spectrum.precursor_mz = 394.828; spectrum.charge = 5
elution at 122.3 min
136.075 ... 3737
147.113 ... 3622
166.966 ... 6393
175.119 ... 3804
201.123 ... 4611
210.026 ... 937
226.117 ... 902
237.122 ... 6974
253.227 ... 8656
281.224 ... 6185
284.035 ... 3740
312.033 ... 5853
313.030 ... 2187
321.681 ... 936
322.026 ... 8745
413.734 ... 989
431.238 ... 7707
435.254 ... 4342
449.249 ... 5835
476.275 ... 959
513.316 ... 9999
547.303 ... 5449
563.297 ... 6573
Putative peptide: MRKPELAAVIADKADLTK
Reliability: 90%
Chemical formula: C86H152N24O26S | Calculated mass: 1969.1030 Da | Share of listed intensity explained: 23% | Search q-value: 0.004 | Source protein: DNA-binding protein HU-alpha (hupA, Q88C70) | Location: 1-18 | Residues whose order the peaks leave open: M1-A7, V9-I10, A11-K13, D15-T17
Matched peaks: y8++ at 431.238 | b8++ at 449.249 | y5 at 547.303 | y1 at 147.113 | b7++ at 413.734 | y4 at 476.275

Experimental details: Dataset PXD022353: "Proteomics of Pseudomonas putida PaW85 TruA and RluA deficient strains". Sample species: Pseudomonas putida KT2440. Sample details: strain: PaW85 (KT2440 isogenic); material: whole cells; genotype: rluA deletion; medium: M9 glucose + casamino acids; time: mid-log phase. Proteolytic enzyme: trypsin. MS used: LTQ Orbitrap XL.